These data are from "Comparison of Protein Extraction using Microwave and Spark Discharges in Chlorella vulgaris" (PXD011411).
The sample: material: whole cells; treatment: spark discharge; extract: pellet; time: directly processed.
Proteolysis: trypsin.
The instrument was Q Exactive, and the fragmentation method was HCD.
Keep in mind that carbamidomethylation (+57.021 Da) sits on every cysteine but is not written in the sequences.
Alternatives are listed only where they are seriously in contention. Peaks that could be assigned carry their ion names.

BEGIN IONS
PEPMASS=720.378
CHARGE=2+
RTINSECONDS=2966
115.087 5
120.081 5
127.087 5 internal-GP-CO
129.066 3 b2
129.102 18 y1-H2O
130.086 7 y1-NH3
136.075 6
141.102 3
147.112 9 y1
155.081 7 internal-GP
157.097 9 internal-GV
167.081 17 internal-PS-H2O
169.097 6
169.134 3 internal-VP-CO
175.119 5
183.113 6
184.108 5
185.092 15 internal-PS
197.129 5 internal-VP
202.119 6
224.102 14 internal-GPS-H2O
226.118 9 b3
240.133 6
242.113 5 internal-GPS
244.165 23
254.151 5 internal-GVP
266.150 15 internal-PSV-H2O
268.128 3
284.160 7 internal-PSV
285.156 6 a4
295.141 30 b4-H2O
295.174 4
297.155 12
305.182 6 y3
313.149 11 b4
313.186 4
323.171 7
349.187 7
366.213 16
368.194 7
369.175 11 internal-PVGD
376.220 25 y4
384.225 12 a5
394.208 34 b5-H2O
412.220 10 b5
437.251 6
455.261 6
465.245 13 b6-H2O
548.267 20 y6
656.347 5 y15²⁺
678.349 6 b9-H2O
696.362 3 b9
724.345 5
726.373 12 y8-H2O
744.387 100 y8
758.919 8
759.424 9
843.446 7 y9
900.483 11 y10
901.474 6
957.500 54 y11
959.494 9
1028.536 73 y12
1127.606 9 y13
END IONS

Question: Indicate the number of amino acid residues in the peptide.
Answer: 17 residues.

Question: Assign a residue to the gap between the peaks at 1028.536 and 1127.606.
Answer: The gap is 99.070, which matches valine (V), residue mass 99.068.

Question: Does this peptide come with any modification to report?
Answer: No.

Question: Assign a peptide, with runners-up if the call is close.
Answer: AGPSVAGGVPVGDAGTK
Probability: 99%
Competing matches: none in contention

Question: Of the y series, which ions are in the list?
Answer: y1, y3, y4, y6, y8, y9, y10, y11, y12, y13 and y15.